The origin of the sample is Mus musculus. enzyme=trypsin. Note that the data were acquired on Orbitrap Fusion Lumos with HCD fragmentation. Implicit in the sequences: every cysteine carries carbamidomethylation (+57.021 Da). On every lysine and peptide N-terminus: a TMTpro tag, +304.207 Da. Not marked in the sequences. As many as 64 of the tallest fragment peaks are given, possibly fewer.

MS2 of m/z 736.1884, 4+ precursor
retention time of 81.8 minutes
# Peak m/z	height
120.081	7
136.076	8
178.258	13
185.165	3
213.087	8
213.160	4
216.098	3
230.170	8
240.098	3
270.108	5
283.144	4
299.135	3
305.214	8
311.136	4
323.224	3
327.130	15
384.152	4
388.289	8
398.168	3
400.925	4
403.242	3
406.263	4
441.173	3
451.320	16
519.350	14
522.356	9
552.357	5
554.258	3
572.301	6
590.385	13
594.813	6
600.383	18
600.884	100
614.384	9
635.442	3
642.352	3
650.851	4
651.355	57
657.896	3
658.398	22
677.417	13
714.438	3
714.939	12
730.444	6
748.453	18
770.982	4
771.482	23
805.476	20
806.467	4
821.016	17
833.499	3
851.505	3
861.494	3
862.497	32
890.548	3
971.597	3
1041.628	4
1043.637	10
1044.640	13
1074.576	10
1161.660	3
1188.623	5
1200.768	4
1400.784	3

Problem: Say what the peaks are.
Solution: 451.320 = y1; 614.384 = y2; 552.357 = y4(2+); 1200.768 = y5; 600.884 = y5(2+); 400.925 = y5(3+); 658.398 = y6(2+); 714.939 = y7(2+); 771.482 = y8(2+); 821.016 = y9(2+); 406.263 = b1; 519.350 = b2; 590.385 = b3; 677.417 = b4; 748.453 = b5; 805.476 = b6; 862.497 = b7; 1074.576 = b9; 1188.623 = b10; 1400.784 = b12; 730.444 = b5-H2O; 185.165 = int. LV-CO; 213.087 = int. PD; 213.160 = int. LV; 216.098 = int. SAG; 270.108 = int. GPD; 327.130 = int. PDN; 384.152 = int. GPDN; 136.076 = imm. Y; 305.214 = tag ion

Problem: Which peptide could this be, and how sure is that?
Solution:
- TLASAGGPDNLVLLDPGKYK [99%]

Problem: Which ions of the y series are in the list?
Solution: y1, y2, y4, y5, y6, y7, y8 and y9.

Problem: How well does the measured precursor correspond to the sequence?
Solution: The calculated value is m/z 736.1849, and the resulting error is +4.7 ppm.